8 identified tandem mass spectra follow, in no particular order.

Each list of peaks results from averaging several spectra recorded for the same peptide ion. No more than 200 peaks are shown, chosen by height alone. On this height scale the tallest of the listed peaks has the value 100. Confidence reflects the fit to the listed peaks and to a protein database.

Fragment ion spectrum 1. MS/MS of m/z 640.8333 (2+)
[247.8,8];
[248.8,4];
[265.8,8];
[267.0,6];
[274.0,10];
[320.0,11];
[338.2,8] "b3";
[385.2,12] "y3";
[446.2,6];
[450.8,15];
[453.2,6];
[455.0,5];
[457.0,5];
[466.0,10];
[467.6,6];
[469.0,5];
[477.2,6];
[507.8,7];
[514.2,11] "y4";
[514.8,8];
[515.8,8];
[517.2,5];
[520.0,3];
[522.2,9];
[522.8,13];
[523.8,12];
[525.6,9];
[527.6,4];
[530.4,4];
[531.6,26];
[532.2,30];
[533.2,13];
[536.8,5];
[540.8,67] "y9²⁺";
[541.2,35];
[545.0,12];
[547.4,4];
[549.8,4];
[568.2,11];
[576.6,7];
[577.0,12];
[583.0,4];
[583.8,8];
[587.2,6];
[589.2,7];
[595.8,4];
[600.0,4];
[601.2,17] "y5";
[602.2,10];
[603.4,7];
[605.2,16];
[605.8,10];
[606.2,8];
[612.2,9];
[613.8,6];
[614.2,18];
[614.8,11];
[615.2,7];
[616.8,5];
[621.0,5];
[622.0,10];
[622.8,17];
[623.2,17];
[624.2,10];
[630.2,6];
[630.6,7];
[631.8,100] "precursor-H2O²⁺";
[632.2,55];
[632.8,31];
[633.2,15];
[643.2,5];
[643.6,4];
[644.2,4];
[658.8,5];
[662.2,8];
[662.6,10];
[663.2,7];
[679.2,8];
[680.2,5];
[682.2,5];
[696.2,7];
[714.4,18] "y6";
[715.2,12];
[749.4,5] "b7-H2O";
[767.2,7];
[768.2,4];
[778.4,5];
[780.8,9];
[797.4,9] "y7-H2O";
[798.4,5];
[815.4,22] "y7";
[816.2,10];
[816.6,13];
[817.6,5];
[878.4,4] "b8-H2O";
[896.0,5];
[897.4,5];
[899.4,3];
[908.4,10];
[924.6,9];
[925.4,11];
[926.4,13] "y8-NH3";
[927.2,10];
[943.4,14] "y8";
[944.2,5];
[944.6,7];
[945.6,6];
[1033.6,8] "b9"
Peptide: SLHQTISEHTK
Certainty: 0.99
Other candidates: none found
PTMs: none
Matched intensity: 26%

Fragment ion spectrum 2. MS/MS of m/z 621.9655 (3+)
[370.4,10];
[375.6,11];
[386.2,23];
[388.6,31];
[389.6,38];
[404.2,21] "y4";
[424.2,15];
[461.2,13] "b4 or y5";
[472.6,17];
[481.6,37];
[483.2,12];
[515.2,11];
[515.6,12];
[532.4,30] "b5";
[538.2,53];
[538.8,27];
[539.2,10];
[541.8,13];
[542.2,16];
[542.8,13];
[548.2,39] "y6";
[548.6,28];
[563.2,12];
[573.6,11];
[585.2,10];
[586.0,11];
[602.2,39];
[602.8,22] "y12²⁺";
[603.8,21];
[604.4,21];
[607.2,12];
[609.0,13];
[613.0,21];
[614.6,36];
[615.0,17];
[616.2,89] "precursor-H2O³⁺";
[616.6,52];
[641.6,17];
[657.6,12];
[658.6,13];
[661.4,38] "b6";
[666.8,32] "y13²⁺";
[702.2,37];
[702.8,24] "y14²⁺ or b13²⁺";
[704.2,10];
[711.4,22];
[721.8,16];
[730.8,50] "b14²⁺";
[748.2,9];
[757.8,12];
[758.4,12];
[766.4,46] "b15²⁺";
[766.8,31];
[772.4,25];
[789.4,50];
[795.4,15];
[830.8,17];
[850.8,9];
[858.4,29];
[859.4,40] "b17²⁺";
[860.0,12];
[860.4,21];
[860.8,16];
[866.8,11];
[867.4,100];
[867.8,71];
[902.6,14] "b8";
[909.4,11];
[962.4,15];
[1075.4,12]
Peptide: TTEEAELQVVTDSGAGEK
Certainty: 0.90
Other candidates: none found
PTMs: none
Matched intensity: 27%

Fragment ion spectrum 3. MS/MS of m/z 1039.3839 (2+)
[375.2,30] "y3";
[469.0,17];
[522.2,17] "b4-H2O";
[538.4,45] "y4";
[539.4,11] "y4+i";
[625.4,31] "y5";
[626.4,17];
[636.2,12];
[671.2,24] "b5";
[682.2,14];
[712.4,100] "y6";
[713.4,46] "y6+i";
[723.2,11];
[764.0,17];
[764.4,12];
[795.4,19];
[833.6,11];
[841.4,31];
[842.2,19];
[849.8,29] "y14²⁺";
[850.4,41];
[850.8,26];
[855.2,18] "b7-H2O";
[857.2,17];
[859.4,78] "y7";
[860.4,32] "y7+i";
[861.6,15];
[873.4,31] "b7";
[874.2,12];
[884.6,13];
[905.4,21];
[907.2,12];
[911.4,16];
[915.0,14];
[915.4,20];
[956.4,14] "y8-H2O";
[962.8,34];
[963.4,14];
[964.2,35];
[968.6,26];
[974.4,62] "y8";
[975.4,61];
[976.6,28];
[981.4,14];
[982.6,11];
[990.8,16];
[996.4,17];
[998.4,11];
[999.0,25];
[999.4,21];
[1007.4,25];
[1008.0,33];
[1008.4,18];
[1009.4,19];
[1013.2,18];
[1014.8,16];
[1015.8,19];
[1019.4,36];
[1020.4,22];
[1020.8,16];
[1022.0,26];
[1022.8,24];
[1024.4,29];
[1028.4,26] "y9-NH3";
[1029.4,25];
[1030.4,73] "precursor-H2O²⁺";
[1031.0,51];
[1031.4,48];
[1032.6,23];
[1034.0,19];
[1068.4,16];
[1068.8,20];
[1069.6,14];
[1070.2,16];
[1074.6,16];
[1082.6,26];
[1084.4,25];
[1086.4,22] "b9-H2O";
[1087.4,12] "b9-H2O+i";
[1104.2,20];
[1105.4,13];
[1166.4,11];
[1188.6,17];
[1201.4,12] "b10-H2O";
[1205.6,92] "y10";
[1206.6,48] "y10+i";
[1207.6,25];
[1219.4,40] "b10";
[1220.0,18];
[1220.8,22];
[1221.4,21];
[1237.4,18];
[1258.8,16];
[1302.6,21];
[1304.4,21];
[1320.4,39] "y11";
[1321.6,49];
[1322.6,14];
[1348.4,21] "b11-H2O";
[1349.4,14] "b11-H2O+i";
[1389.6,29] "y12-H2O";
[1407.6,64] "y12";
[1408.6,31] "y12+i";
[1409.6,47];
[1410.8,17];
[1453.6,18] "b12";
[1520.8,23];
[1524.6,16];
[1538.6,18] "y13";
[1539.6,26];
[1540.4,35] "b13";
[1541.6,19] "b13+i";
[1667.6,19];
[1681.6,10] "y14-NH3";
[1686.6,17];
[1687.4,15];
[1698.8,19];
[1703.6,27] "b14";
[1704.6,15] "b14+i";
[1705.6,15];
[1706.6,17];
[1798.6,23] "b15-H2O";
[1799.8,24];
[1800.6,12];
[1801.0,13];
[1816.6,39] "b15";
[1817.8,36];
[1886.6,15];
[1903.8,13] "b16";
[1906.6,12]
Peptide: SYEC[Carbamidomethyl]MSDC[Carbamidomethyl]ADM[Oxidation]SSYLSR
Certainty: 0.99
Other candidates: none found
PTMs: carbamidomethylation on C4, carbamidomethylation on C8 and oxidation on M11
Matched intensity: 40%

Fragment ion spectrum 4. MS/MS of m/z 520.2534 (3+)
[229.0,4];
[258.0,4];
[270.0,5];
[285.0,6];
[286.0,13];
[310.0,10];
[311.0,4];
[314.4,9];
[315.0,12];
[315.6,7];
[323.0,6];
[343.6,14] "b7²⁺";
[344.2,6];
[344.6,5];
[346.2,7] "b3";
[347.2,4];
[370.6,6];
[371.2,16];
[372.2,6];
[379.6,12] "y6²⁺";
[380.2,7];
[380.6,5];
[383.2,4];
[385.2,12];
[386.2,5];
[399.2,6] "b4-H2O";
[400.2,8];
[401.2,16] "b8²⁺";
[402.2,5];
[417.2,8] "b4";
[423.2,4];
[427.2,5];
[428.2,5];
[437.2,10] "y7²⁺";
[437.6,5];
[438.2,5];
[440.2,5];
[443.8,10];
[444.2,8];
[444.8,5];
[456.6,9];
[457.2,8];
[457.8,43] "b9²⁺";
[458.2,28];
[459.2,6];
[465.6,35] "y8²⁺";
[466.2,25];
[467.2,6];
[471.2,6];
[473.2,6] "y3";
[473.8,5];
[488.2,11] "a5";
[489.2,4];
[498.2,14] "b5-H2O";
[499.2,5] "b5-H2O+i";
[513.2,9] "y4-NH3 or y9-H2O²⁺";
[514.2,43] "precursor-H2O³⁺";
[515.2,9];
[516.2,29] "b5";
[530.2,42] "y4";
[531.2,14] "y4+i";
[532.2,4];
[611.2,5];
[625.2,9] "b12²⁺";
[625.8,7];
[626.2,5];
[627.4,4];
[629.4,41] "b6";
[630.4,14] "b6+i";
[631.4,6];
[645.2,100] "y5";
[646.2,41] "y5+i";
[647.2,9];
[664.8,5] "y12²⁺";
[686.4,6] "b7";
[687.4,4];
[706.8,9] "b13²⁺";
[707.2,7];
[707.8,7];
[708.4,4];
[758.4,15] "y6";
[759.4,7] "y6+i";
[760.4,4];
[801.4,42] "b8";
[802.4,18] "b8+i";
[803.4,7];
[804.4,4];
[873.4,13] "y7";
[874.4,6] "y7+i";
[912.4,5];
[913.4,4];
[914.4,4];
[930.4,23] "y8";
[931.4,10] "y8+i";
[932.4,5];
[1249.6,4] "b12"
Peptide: VMDAVIGDIDGYYK
Certainty: 0.99
Other candidates: none found
PTMs: none
Matched intensity: 62%
Protein's organism: Danio rerio

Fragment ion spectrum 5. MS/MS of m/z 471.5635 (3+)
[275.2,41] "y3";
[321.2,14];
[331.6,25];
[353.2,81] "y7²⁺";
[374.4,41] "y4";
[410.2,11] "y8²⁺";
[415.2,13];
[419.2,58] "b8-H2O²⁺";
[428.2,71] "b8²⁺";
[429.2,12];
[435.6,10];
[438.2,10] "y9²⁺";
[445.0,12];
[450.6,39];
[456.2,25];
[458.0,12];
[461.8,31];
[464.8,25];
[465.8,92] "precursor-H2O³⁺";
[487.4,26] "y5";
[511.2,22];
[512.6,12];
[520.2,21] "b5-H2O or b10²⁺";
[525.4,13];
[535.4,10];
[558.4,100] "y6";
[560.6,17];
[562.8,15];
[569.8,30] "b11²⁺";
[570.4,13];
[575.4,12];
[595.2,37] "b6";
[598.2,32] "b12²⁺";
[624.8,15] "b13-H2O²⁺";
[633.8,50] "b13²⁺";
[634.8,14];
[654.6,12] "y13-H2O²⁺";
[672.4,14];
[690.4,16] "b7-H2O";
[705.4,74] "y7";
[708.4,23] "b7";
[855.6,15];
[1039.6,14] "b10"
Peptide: SM[Oxidation]STDGLM[Oxidation]ALVGAK
Certainty: 0.99
Other candidates: none found
PTMs: oxidation on M2 and oxidation on M8
Matched intensity: 69%
Protein's organism: Danio rerio

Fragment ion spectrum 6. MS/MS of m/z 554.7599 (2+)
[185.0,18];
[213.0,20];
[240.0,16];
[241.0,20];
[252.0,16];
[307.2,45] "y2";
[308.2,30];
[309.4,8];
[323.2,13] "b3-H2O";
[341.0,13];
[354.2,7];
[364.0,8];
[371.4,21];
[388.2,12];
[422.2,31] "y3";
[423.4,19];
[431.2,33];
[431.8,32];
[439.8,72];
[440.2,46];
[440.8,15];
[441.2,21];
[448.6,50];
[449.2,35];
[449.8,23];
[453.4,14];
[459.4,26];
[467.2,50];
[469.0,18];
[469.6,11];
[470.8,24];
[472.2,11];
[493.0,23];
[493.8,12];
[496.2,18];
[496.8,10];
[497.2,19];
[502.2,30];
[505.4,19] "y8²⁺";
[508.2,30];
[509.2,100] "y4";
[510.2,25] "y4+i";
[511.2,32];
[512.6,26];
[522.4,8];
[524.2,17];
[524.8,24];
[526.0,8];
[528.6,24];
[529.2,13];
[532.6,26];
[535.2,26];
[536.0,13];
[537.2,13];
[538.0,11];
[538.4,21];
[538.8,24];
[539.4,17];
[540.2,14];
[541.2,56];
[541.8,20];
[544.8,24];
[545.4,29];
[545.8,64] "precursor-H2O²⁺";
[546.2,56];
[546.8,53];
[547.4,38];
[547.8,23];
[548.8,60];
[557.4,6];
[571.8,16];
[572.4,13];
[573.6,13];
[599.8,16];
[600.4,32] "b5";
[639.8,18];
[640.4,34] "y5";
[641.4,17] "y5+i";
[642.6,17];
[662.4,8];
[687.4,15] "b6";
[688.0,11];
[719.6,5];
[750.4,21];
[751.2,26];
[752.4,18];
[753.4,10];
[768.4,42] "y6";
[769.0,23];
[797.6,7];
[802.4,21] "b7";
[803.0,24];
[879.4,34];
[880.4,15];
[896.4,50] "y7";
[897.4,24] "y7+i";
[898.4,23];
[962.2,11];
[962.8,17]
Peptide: VIQQMSDC[Carbamidomethyl]K
Certainty: 0.99
Other candidates: none found
PTMs: carbamidomethylation on C8
Matched intensity: 22%

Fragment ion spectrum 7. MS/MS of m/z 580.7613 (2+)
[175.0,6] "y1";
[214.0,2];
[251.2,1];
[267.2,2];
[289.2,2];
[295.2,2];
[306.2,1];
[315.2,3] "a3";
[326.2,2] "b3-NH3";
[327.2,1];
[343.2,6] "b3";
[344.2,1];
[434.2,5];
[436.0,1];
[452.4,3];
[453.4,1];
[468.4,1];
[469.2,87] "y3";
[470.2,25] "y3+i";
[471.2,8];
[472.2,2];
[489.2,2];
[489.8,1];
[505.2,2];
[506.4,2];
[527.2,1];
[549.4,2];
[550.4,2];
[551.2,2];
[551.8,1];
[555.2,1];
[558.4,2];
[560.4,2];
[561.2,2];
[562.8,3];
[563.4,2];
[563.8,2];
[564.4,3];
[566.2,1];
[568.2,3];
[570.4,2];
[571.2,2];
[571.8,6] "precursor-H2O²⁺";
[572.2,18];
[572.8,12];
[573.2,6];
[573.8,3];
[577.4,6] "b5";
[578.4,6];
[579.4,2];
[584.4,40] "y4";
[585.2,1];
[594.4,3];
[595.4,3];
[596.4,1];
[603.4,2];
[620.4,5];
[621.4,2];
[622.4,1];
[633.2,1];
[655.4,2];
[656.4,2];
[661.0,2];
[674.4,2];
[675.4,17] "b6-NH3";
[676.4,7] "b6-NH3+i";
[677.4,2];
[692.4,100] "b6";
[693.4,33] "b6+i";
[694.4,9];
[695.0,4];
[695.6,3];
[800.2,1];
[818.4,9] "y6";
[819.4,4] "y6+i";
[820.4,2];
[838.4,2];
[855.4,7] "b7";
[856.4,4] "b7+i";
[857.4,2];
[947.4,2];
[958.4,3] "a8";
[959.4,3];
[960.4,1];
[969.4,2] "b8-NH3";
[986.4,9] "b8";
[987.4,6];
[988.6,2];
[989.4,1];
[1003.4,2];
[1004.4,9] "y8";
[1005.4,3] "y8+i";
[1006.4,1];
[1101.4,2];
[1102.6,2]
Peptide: RGEYADYMR
Certainty: 0.99
Other candidates: none found
PTMs: none
Matched intensity: 66%

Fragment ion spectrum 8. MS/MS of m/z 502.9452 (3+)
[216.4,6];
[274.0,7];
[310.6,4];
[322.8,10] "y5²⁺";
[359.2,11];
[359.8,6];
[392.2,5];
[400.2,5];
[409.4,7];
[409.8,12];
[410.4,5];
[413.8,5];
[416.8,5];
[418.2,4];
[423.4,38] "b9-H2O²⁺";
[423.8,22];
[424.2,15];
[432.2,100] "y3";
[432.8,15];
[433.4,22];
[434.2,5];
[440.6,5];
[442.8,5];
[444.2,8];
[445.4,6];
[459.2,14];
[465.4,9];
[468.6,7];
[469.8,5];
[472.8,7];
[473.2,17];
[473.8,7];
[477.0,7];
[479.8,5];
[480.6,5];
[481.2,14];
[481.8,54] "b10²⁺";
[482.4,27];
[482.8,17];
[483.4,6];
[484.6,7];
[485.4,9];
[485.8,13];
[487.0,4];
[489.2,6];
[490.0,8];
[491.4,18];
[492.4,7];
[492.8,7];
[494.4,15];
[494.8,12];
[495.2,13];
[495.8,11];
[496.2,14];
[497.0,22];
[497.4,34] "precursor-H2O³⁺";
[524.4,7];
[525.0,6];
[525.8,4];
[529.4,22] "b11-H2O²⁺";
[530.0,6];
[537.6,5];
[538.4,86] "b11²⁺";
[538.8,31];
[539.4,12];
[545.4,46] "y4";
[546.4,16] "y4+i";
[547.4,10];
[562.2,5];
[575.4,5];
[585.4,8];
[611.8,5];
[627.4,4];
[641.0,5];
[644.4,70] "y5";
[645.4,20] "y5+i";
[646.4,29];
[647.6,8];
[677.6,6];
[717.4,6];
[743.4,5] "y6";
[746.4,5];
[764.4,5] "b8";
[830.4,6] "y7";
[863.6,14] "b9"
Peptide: VHGALAQSVVLPC[Carbamidomethyl]R
Certainty: 0.90
Other candidates: none found
PTMs: carbamidomethylation on C13
Matched intensity: 44%

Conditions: Organism: Danio rerio. Fragmented by CID. MS2 resolution: low (0.5 m/z tolerance).